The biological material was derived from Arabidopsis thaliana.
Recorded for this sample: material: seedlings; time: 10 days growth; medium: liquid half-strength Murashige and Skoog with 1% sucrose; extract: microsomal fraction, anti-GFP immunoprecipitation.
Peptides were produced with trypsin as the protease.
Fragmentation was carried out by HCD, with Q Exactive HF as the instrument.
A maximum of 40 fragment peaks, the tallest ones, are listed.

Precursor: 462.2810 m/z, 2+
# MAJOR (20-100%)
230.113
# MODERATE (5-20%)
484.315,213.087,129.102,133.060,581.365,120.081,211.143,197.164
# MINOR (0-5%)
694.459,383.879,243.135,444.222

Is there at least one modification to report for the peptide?
No, none.

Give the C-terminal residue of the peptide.
Asparagine, i.e. N.

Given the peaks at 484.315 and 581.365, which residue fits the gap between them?
They sit 97.050 apart, and that matches proline (P) (residue mass 97.053).

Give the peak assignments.
y1 +N = 133.060 | y2 +P = 230.113 | b4 = 484.315 | b5 +P = 581.365 | b6 +L = 694.459 | y2-NH3 = 213.087 | internal IP = 211.143 | internal IE = 243.135

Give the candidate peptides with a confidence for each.
KIEIPLPN (almost certain)

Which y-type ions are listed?
y1 and y2.

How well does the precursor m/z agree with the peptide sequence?
Referenced to the computed m/z of 462.2817, the error is -1.4 ppm.

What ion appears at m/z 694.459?
m/z 694.459 is assigned as b6, that is, the first 6 residues (KIEIPL), charge 1+.